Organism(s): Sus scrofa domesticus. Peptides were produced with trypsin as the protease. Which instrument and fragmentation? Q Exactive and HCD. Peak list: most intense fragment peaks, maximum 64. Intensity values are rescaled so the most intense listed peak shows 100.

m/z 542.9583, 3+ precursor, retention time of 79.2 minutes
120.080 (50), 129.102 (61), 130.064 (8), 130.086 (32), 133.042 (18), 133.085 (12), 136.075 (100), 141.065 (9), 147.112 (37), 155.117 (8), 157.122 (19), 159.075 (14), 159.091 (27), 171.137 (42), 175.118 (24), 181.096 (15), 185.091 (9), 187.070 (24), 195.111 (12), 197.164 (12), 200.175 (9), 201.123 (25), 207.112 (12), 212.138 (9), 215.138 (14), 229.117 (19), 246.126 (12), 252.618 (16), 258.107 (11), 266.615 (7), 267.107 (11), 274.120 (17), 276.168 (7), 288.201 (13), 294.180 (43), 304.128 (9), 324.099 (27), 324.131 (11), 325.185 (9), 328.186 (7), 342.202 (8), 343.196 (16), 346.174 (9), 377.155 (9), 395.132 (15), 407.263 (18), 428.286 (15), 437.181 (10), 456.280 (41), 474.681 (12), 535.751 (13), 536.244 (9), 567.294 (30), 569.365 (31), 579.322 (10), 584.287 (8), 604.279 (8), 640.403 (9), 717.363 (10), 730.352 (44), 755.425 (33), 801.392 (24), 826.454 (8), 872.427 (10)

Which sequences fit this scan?
  KVDIIADAAYC[Carbamidomethyl]IFK (confidence 99%)

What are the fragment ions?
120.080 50 immonium F
129.102 61 y1-H2O
130.064 8 n/a
130.086 32 y1-NH3
133.042 18 immonium C(cam)
133.085 12 n/a
136.075 100 immonium Y
141.065 9 n/a
147.112 37 y1
155.117 8 n/a
157.122 19 n/a
159.075 14 internal-AD-CO
159.091 27 n/a
171.137 42 n/a
175.118 24 n/a
181.096 15 n/a
185.091 9 n/a
187.070 24 internal-AD
195.111 12 n/a
197.164 12 n/a
200.175 9 a2
201.123 25 internal-DI-CO
207.112 12 n/a
212.138 9 n/a
215.138 14 n/a
229.117 19 internal-DI
246.126 12 internal-C[Carbamidomethyl]I-CO
252.618 16 n/a
258.107 11 internal-ADA
266.615 7 n/a
267.107 11 n/a
274.120 17 internal-C[Carbamidomethyl]I
276.168 7 y2-H2O
288.201 13 n/a
294.180 43 y2
304.128 9 n/a
324.099 27 internal-YC[Carbamidomethyl]
324.131 11 n/a
325.185 9 b3-H2O
328.186 7 internal-VDI
342.202 8 internal-DII
343.196 16 b3
346.174 9 n/a
377.155 9 n/a
395.132 15 n/a
407.263 18 y3
428.286 15 a4
437.181 10 internal-YC[Carbamidomethyl]I
456.280 41 b4
474.681 12 n/a
535.751 13 n/a
536.244 9 n/a
567.294 30 y4
569.365 31 b5
579.322 10 n/a
584.287 8 n/a
604.279 8 n/a
640.403 9 b6
717.363 10 n/a
730.352 44 y5
755.425 33 b7
801.392 24 y6
826.454 8 n/a
872.427 10 y7